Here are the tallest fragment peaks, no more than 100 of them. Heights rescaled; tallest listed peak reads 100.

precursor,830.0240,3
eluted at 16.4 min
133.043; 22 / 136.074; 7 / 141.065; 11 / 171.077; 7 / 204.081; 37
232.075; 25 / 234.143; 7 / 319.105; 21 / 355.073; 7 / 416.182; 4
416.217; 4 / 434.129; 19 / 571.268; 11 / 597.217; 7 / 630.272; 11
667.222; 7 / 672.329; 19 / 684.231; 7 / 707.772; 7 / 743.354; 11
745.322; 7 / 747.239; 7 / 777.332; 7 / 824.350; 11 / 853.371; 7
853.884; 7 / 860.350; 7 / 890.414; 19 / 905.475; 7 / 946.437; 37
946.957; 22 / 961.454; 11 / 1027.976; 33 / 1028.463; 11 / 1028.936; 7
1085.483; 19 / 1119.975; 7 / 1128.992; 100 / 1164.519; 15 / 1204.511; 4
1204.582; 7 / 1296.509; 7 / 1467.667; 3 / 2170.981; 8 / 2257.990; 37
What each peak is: 234.143 (y2), 571.268 (y5), 672.329 (y6), 743.354 (y7), 890.414 (y8), 961.454 (y9), 853.371 (y15++), 946.437 (y17++), 1027.976 (y18++), 1085.483 (y19++), 1128.992 (y20++), 1164.519 (y21++), 232.075 (b2), 319.105 (b3), 434.129 (b4), 684.231 (b6), 1119.975 (y20-H2O++), 133.043 (a1), 204.081 (a2), 824.350 (p-NH3+++), 136.074 (Imm-Y)
Peptide: C(+57.02)ASDYSVTREDQDAFATSSYSK
Conf.: almost certain, 99%
Modifications: carbamidomethylation on C1
Molecular formula: C103H154N28O42S
Calculated monoisotopic mass: 2487.0496 Da
Precursor mass error: +0.2 ppm
Share of listed intensity explained: 67%
Bonds covered: 13 of 21
Observed mass: 2487.050 Da
Residues whose order the peaks leave open: T8-D13, S18-Y20, S21-K22

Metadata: Sample conditions: organism: Schwanniomyces etchellsii; strain: CECT 11406; material: yeast cells. Protease used: trypsin. MS used: TripleTOF 6600+.